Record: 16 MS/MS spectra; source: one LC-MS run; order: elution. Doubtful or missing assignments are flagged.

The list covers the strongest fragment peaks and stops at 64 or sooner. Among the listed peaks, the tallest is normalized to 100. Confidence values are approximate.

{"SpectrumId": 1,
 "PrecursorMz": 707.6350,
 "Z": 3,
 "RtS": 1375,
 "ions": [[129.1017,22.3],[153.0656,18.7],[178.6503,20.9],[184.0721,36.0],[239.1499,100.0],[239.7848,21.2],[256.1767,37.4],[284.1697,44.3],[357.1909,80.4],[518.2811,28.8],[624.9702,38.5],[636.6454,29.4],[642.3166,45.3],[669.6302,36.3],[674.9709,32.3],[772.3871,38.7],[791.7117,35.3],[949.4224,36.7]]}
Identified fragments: 284.1697 [y2 +HK] | 518.2811 [y4 +PH] | 256.1767 [b2 +VR] | 642.3166 [b6] | 129.1017 [y1-18] | 772.3871 [y7-98] | 239.1499 [b2-17] | 674.9709 [parent-98^3]
Call: VRPSSDLNNS[Phospho]TGQS[Phospho]PHHK
Reliability: 60%
Could also be: VRPSSDLNNST[Phospho]GQS[Phospho]PHHK (20%); VRPSS[Phospho]DLNNSTGQS[Phospho]PHHK (5%)
Source protein: MAP/microtubule affinity-regulating kinase 3 (MARK3, P27448)

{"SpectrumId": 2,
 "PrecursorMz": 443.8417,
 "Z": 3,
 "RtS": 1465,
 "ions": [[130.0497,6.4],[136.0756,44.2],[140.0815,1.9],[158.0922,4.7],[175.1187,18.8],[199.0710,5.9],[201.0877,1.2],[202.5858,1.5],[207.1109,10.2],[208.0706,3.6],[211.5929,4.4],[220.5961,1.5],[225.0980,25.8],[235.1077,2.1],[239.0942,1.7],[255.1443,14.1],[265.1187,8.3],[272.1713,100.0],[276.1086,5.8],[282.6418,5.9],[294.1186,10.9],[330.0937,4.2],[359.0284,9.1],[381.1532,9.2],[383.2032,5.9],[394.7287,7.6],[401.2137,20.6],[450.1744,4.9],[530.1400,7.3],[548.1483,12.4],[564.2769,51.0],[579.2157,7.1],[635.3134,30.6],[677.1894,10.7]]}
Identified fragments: 175.1187 [y1 +R] | 272.1713 [y2 +P] | 401.2137 [y3 +E] | 564.2769 [y4 +Y] | 282.6418 [y4^2] | 635.3134 [y5 +A] | 225.0980 [b2 +SH] | 158.0922 [y1-17] | 255.1443 [y2-17] | 383.2032 [y3-18] | 294.1186 [b3-98] | 381.1532 [b4-98] | 548.1483 [b5-18] | 677.1894 [b6-18] | 201.0877 [EA internal] | 207.1109 [AY-28 internal] | 235.1077 [AY internal] | 136.0756 [immonium Y]
Call: SHS[Phospho]SSEAYEPR
Reliability: 85%
Could also be: SHSS[Phospho]SEAYEPR (10%)
Molecular formula: C51H77N16O24P; Bond coverage: 6 of 10; Source protein: Protein AHNAK2 (AHNAK2, Q8IVF2)

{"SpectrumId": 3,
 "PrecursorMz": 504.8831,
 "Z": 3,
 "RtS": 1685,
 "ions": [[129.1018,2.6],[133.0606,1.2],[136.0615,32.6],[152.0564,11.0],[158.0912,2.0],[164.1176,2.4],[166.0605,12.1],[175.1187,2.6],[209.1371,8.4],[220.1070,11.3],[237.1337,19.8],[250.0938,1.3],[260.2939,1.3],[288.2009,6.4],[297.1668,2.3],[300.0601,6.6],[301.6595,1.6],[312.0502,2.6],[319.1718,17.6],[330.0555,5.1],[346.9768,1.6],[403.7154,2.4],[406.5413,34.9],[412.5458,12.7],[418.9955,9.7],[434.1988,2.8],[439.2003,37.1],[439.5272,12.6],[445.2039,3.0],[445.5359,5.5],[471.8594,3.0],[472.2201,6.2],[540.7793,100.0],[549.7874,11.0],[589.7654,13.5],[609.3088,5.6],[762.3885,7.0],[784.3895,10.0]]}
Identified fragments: 175.1187 [y1 +R] | 319.1718 [y3 +SG] | 434.1988 [y4 +D] | 471.8594 [y12^3] | 237.1337 [b2 +VH] | 158.0912 [y1-17] | 784.3895 [y8-98] | 589.7654 [y11-98^2] | 209.1371 [a2] | 472.2201 [parent-98^3]
Call: VHAS[Phospho]RPAS[Phospho]LDSGR
Reliability: 90%
Molecular formula: C55H95N21O25P2; Bond coverage: 5 of 12; Source protein: Girdin (CCDC88A, Q3V6T2)

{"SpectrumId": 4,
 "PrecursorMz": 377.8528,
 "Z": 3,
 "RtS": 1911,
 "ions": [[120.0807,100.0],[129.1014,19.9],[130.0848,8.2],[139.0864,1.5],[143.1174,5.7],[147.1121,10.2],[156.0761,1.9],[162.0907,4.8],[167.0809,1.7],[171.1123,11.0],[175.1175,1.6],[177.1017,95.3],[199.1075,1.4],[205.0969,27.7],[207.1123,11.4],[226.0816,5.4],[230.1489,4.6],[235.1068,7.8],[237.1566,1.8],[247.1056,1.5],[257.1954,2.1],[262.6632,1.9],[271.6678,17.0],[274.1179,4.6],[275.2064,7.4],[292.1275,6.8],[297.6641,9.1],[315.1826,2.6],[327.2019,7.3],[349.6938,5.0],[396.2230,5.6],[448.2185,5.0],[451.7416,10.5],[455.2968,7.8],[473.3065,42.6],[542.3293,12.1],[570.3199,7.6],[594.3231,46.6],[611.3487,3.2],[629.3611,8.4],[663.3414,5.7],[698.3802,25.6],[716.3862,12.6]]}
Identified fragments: 147.1121 [y1 +K] | 275.2064 [y2 +K] | 473.3065 [y4 +PT] | 237.1566 [y4^2] | 171.1123 [b2 +LG] | 129.1014 [y1-18] | 130.0848 [y1-17] | 257.1954 [y2-18] | 455.2968 [y4-18] | 542.3293 [y5-98] | 271.6678 [y5-98^2] | 629.3611 [y6-98] | 315.1826 [y6-98^2] | 716.3862 [y7-98] | 143.1174 [a2] | 177.1017 [GF-28 internal] | 199.1075 [PT internal] | 205.0969 [GF internal] | 207.1123 [FS-28 internal] | 230.1489 [TK internal] | 235.1068 [FS internal] | 274.1179 [GFS-18 internal] | 292.1275 [GFS internal] | 327.2019 [PTK internal] | 120.0807 [immonium F]
Call: LGFSSS[Phospho]PTKK
Reliability: 98%
Molecular formula: C47H79N12O18P; Bond coverage: 4 of 9; Source protein: Protein AHNAK2 (AHNAK2, Q8IVF2)

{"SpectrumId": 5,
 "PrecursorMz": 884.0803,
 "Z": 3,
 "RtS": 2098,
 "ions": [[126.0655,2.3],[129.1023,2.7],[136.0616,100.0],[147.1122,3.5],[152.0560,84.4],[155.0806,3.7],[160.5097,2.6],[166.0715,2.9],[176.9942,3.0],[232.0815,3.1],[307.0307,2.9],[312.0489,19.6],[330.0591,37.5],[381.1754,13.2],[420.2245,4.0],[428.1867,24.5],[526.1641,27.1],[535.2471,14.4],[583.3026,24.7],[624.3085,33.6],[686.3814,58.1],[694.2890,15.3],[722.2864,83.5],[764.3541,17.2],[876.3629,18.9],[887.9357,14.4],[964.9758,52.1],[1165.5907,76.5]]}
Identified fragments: 147.1122 [y1 +K] | 686.3814 [y7] | 1165.5907 [y12] | 583.3026 [y12^2] | 887.9357 [y18^2] | 964.9758 [y20^2 +PG] | 526.1641 [b4] | 722.2864 [b6 +PV] | 876.3629 [b8 +PG] | 129.1023 [y1-18] | 428.1867 [b4-98] | 624.3085 [b6-98] | 694.2890 [a6] | 155.0806 [PG internal] | 381.1754 [PPAD internal] | 420.2245 [PGPPA internal] | 535.2471 [PGPPAD internal]
Call: RS[Phospho]SDPVPGPPADTQPSASHPGGQSLK
Reliability: 35%
Could also be: RSS[Phospho]DPVPGPPADTQPSASHPGGQSLK (25%)

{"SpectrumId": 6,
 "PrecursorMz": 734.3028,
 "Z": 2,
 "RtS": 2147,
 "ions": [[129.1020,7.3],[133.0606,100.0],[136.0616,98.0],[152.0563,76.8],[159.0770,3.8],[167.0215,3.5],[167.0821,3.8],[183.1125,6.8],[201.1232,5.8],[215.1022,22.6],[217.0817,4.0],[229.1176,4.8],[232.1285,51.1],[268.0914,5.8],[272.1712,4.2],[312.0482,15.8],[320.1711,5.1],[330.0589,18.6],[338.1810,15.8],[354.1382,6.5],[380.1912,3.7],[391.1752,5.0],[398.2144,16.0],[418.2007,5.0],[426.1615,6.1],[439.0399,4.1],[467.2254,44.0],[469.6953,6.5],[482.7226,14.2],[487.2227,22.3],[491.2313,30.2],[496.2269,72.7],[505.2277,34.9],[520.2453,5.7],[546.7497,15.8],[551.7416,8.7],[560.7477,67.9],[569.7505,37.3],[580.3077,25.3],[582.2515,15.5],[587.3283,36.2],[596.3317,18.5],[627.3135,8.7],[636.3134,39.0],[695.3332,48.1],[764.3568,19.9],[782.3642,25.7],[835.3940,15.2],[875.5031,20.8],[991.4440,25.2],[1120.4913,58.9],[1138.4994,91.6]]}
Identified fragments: 133.0606 [y1 +N] | 232.1285 [y2 +V] | 201.1232 [b2 +IS] | 338.1810 [b3 +H] | 467.2254 [b4 +E] | 580.3077 [b5 +L] | 695.3332 [b6 +D] | 782.3642 [b7 +S] | 215.1022 [y2-17] | 183.1125 [b2-18] | 320.1711 [b3-18] | 764.3568 [b7-18] | 835.3940 [b8-18] | 418.2007 [b8-18^2] | 505.2277 [b10-98^2] | 1138.4994 [b11-98] | 569.7505 [b11-98^2] | 159.0770 [SA internal] | 217.0817 [SE internal] | 229.1176 [LD internal] | 354.1382 [SHE internal] | 380.1912 [HEL internal]
Call: ISHELDSAS[Phospho]SEVN
Reliability: 55%
Could also be: ISHELDSASS[Phospho]EVN (35%); ISHELDS[Phospho]ASSEVN (5%)
Source protein: Osteopontin (SPP1, P10451)

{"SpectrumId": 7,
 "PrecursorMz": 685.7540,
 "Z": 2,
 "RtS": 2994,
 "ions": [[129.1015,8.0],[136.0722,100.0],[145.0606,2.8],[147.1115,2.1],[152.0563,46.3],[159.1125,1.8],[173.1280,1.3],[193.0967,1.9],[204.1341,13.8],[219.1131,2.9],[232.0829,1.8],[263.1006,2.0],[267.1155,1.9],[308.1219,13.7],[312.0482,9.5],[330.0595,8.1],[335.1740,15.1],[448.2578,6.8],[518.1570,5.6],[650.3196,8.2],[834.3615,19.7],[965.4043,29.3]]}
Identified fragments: 147.1115 [y1 +K] | 204.1341 [y2 +G] | 335.1740 [y3 +M] | 448.2578 [y4 +L] | 650.3196 [y6 +SD] | 145.0606 [b2 +SG] | 308.1219 [b3 +Y] | 129.1015 [y1-18] | 834.3615 [y8-98] | 965.4043 [y9-98]
Call: SGYMS[Phospho]DSDLMGK
Reliability: 95%
Molecular formula: C52H84N13O24PS2; Bond coverage: 7 of 11; Source protein: Neuron navigator 1 (NAV1, Q8NEY1)

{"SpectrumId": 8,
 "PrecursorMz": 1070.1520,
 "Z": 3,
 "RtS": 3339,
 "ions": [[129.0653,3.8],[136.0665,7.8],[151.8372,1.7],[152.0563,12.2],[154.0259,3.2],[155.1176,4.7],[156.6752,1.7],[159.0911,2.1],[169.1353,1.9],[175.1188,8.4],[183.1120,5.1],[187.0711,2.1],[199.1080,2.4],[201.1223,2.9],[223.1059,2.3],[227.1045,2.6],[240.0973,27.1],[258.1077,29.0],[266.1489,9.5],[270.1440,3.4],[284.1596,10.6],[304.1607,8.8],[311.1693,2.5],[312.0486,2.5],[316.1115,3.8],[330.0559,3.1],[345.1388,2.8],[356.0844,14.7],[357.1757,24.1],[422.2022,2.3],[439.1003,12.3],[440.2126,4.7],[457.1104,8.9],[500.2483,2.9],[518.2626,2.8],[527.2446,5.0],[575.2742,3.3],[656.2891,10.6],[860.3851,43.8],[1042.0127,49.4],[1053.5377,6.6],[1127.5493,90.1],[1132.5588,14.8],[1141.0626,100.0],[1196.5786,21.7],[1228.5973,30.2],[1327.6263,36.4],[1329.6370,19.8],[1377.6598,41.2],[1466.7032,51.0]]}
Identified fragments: 175.1188 [y1 +R] | 304.1607 [y2 +E] | 860.3851 [y7] | 1127.5493 [y10 +PGL] | 1228.5973 [y11 +T] | 1329.6370 [y12 +T] | 1466.7032 [y13 +H] | 1042.0127 [y19^2] | 1141.0626 [y21^2 +PT] | 1377.6598 [y26^2] | 356.0844 [b3 +SS[Phospho]T] | 1132.5588 [y21-17^2] | 1196.5786 [y22-18^2] | 258.1077 [b3-98] | 357.1757 [b4-98] | 183.1120 [TV-18 internal] | 187.0711 [GE internal] | 199.1080 [PT internal] | 201.1223 [TV internal] | 266.1489 [PSV-18 internal] | 284.1596 [PSV internal] | 316.1115 [GEE internal] | 345.1388 [TGGE internal] | 518.2626 [PSVAY internal] | 159.0911 [immonium W]
Call: SS[Phospho]TVTGGEEPTPSVAYVHTTPGLPSGWEER
Reliability: 50%
Could also be: S[Phospho]STVTGGEEPTPSVAYVHTTPGLPSGWEER (25%); SST[Phospho]VTGGEEPTPSVAYVHTTPGLPSGWEER (10%)
Source protein: E3 ubiquitin-protein ligase NEDD4-like (NEDD4L, Q96PU5)

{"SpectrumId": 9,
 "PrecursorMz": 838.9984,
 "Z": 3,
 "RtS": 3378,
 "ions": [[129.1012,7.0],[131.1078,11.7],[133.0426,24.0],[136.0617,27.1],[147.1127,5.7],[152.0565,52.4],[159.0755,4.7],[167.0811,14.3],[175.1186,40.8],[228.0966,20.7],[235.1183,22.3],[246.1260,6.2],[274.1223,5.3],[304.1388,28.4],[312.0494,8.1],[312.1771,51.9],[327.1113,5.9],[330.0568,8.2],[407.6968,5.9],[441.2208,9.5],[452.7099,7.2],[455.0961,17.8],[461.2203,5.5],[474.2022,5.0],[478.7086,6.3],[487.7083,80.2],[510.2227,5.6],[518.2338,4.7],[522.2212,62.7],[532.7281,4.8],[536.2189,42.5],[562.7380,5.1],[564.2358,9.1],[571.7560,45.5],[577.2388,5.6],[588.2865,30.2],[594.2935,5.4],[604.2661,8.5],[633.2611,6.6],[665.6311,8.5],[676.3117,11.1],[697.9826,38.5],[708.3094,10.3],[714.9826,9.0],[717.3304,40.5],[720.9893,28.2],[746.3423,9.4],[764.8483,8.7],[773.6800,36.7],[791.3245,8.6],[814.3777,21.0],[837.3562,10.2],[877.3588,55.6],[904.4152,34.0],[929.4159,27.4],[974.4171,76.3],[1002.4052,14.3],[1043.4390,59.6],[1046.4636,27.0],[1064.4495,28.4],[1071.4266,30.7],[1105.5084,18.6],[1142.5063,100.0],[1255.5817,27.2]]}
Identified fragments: 175.1186 [y1 +R] | 312.1771 [y2 +H] | 441.2208 [y3 +E] | 588.2865 [y4 +F] | 717.3304 [y5 +E] | 877.3588 [y6 +C[Carbamidomethyl]] | 974.4171 [y7 +P] | 487.7083 [y7^2] | 159.0755 [b2 +SA] | 1002.4052 [b9] | 478.7086 [y7-18^2] | 1043.4390 [y8-98] | 522.2212 [y8-98^2] | 1142.5063 [y9-98] | 571.7560 [y9-98^2] | 1255.5817 [y10-98] | 708.3094 [y11-98^2] | 764.8483 [y12-98^2] | 929.4159 [y15-98^2] | 1046.4636 [y17-98^2] | 228.0966 [b3-98] | 577.2388 [b6-98] | 676.3117 [b7-98] | 791.3245 [b8-98] | 904.4152 [b9-98] | 452.7099 [b9-98^2] | 1064.4495 [b10-98] | 532.7281 [b10-98^2] | 235.1183 [PH internal] | 246.1260 [LC[Carbamidomethyl]-28 internal] | 274.1223 [LC[Carbamidomethyl] internal] | 564.2358 [PHDVD internal] | 133.0426 [immonium C(cam)]
Call: SAS[Phospho]PHDVDLC[Carbamidomethyl]LVS[Phospho]PC[Carbamidomethyl]EFEHR
Reliability: 95%
Could also be: S[Phospho]ASPHDVDLC[Carbamidomethyl]LVS[Phospho]PC[Carbamidomethyl]EFEHR (5%)
Molecular formula: C99H153N29O40P2S2; Bond coverage: 9 of 19; Source protein: Microtubule-associated protein 1S (MAP1S, Q66K74)

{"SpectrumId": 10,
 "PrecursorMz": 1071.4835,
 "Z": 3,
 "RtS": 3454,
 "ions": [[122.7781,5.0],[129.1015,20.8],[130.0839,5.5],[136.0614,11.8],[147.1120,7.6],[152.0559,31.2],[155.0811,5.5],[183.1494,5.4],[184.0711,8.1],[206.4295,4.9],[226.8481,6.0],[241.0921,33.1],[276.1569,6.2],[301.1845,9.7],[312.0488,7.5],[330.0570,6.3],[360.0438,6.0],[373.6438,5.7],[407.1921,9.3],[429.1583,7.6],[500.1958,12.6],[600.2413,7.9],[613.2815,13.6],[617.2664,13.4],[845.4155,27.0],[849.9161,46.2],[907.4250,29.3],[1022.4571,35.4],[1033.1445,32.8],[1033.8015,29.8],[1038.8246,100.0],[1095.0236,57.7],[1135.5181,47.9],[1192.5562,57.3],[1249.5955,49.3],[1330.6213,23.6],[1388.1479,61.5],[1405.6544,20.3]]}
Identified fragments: 147.1120 [y1 +K] | 276.1569 [y2 +E] | 407.1921 [y3 +M] | 845.4155 [y8] | 849.9161 [y14^2] | 907.4250 [y15^2 +D] | 1022.4571 [y17^2 +DD] | 1249.5955 [y21^2] | 1388.1479 [y23^2 +NY] | 129.1015 [y1-18] | 130.0839 [y1-17] | 184.0711 [b2-98] | 241.0921 [b3-98] | 617.2664 [b6-98] | 1135.5181 [b19-98^2] | 1038.8246 [parent-98^3]
Call: NS[Phospho]GVNYLILDDDDRERPWEPAAAQMEK
Reliability: 90%
Molecular formula: C134H207N38O50PS; Bond coverage: 9 of 26; Source protein: Breast cancer anti-estrogen resistance protein 3 (BCAR3, O75815)

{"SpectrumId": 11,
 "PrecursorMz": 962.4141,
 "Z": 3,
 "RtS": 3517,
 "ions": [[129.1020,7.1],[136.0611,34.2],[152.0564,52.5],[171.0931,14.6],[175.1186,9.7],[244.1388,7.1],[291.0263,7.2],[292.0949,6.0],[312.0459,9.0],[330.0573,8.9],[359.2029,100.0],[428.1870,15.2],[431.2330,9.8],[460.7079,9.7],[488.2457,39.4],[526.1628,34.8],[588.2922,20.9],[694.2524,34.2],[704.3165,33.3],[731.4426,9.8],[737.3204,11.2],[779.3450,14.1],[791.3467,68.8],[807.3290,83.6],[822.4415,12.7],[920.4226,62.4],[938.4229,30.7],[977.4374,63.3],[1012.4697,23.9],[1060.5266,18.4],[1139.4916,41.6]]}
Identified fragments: 175.1186 [y1 +R] | 359.2029 [y3 +PS] | 488.2457 [y4 +E] | 704.3165 [y6 +SE] | 791.3467 [y7 +S] | 938.4229 [y8 +F] | 1139.4916 [y10 +SN] | 244.1388 [b2 +RS] | 526.1628 [b4 +S[Phospho]D] | 694.2524 [b6 +PA] | 807.3290 [b7 +L] | 920.4226 [b8 +I] | 460.7079 [b8^2] | 977.4374 [b9 +G] | 428.1870 [b4-98] | 822.4415 [b8-98] | 779.3450 [a7]
Call: RSS[Phospho]DPALIGLSTSVS[Phospho]DSNFSSEEPSR
Reliability: 20%
Could also be: RSS[Phospho]DPALIGLSTS[Phospho]VSDSNFSSEEPSR (20%); RS[Phospho]SDPALIGLSTSVS[Phospho]DSNFSSEEPSR (15%); RSS[Phospho]DPALIGLS[Phospho]TSVSDSNFSSEEPSR (15%)

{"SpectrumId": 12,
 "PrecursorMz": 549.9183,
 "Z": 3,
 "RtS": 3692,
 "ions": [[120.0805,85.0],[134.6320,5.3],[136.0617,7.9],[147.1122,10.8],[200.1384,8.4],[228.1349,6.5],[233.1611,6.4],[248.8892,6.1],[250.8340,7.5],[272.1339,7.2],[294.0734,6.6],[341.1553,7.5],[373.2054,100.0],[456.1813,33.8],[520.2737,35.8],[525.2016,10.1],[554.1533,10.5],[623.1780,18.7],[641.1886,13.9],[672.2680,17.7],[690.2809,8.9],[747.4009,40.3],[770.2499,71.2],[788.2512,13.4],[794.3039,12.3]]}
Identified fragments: 147.1122 [y1 +K] | 373.2054 [y3 +PE] | 520.2737 [y4 +F] | 747.4009 [y6 +NI] | 272.1339 [b2 +RD] | 554.1533 [b4 +S[Phospho]D] | 641.1886 [b5 +S] | 788.2512 [b6 +F] | 341.1553 [b3-98] | 456.1813 [b4-98] | 623.1780 [b5-18] | 690.2809 [b6-98] | 770.2499 [b6-18] | 200.1384 [LN-28 internal] | 228.1349 [LN internal] | 120.0805 [immonium F]
Call: RDS[Phospho]DSFLNIFPEK
Reliability: 99%
Molecular formula: C70H107N18O26P; Bond coverage: 8 of 12; Source protein: Microtubule-actin cross-linking factor 1, isoforms 6/7 (MACF1, O94854)

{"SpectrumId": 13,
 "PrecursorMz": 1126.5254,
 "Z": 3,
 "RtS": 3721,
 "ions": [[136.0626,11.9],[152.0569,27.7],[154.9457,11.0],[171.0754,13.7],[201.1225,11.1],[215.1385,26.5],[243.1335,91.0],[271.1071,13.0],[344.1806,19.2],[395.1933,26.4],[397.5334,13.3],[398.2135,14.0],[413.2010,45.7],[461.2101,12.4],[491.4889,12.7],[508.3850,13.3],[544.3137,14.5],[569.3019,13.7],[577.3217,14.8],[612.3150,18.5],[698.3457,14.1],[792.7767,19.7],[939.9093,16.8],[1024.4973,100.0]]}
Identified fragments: 398.2135 [y3 +HNK] | 1024.4973 [y9] | 243.1335 [b2 +IE] | 344.1806 [b3 +T] | 413.2010 [b4-18] | 215.1385 [a2] | 201.1225 [SI internal]
Call: IETSIGQSTVIIDLTEDS[Phospho]NEQPDSLVDHNK
Reliability: 20%
Could also be: IETSIGQS[Phospho]TVIIDLTEDSNEQPDSLVDHNK (15%); IETSIGQSTVIIDLT[Phospho]EDSNEQPDSLVDHNK (10%); IETSIGQST[Phospho]VIIDLTEDSNEQPDSLVDHNK (10%)

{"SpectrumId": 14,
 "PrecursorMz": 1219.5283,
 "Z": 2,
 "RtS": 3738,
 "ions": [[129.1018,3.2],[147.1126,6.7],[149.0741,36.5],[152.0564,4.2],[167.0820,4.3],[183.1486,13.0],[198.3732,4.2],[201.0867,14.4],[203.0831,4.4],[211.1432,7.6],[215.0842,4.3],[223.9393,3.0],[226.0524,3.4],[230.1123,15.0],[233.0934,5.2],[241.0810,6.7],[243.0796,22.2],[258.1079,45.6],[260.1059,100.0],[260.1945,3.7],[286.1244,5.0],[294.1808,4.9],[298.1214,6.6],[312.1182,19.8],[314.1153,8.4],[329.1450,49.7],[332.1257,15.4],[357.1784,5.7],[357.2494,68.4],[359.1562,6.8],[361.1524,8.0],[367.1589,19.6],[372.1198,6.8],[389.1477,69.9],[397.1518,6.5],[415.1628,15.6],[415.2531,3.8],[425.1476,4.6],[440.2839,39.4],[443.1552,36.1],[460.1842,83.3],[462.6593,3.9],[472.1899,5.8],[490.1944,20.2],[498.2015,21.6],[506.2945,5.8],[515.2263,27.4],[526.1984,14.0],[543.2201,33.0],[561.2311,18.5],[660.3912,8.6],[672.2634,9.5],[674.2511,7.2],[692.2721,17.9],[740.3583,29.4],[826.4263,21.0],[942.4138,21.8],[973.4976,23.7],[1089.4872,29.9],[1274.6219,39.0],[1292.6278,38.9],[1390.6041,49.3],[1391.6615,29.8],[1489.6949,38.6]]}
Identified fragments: 147.1126 [y1 +K] | 260.1945 [y2 +I] | 357.2494 [y3 +P] | 740.3583 [y6 +TTT[Phospho]] | 942.4138 [y8 +SD] | 1089.4872 [y9 +F] | 1390.6041 [y12 +SDV] | 1489.6949 [y13 +V] | 260.1059 [b2 +MQ] | 389.1477 [b3 +E] | 460.1842 [b4 +A] | 692.2721 [b6 +MT] | 129.1018 [y1-18] | 440.2839 [y4-98] | 1292.6278 [y12-98] | 243.0796 [b2-17] | 372.1198 [b3-17] | 443.1552 [b4-17] | 361.1524 [a3] | 183.1486 [PI-28 internal] | 201.0867 [EA internal] | 203.0831 [AM internal] | 211.1432 [PI internal] | 215.0842 [MT-18 internal] | 230.1123 [TQ internal] | 233.0934 [MT internal] | 258.1079 [QE internal] | 314.1153 [EAM-18 internal] | 329.1450 [QEA internal] | 332.1257 [EAM internal] | 357.1784 [QEV internal] | 359.1562 [TQE internal] | 490.1944 [MTQE internal]
Call: MQEAMTQEVSDVFSDTTT[Phospho]PIK
Reliability: 95%
Molecular formula: C99H161N24O41PS2; Bond coverage: 12 of 20; Source protein: Vinculin (VCL, P18206)

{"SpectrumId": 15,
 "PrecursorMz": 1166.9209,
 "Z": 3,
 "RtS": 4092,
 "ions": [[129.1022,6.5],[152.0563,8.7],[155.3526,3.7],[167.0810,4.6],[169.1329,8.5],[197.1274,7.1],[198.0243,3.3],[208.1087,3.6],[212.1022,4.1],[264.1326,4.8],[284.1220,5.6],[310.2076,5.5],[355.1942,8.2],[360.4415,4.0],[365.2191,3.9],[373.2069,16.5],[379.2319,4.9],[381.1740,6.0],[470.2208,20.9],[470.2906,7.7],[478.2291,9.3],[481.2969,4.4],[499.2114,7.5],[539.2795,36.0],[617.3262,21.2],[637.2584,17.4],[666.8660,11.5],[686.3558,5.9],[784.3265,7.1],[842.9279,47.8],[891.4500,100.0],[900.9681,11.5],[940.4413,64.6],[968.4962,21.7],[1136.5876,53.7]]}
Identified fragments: 373.2069 [y3 +PEK] | 637.2584 [y5 +PS[Phospho]] | 784.3265 [y6 +F] | 940.4413 [y17^2] | 470.2906 [b4] | 968.4962 [b9] | 1136.5876 [b11 +PA] | 617.3262 [b12^2 +P] | 666.8660 [b13^2 +V] | 129.1022 [y1-18] | 355.1942 [y3-18] | 539.2795 [y5-98] | 686.3558 [y6-98] | 842.9279 [y16-98^2] | 891.4500 [y17-98^2] | 169.1329 [b3-18^2] | 197.1274 [PV internal] | 212.1022 [PN internal] | 284.1220 [GEP internal] | 365.2191 [PAPV internal] | 381.1740 [PPAD internal] | 470.2208 [PADVS internal] | 478.2291 [PPPAD internal] | 499.2114 [PNTGE internal]
Call: KILDPNTGEPAPVLSSPPPADVSTFLAFPS[Phospho]PEK
Reliability: 90%
Molecular formula: C157H245N36O52P; Bond coverage: 9 of 32; Source protein: Ran GTPase-activating protein 1 (RANGAP1, P46060)

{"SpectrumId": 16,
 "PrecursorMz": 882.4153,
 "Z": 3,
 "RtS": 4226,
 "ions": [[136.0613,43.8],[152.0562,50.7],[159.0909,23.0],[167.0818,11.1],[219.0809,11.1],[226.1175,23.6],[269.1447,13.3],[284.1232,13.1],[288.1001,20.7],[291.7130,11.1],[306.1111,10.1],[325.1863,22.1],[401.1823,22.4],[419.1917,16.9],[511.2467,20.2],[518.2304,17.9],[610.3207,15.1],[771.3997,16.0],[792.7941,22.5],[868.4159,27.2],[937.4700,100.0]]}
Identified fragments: 771.3997 [y7] | 518.2304 [y9^2 +PS[Phospho]] | 219.0809 [b2 +SM] | 306.1111 [b3 +S] | 419.1917 [b4 +L] | 937.4700 [y9-98] | 288.1001 [b3-18] | 401.1823 [b4-18] | 226.1175 [PQ internal] | 284.1232 [PGE internal] | 325.1863 [PQV internal] | 610.3207 [PTSPQV internal] | 159.0909 [immonium W]
Call: SMSLIPTSPQVPGEWPS[Phospho]PEELGAR
Reliability: 60%

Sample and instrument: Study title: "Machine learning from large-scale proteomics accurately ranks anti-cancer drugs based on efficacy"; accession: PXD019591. The sample under study is from Homo sapiens. Urea lysis, trypsin digestion, Oasis HLB desalting, TiO2 phosphopeptide enrichment; LC-MS/MS on Dionex UltiMate 3000 with Q Exactive Plus, 60 min gradient, data-dependent HCD acquisition. The sample: material: cancer cell line. Digestion protease: trypsin. The measurements were made on Q Exactive Plus.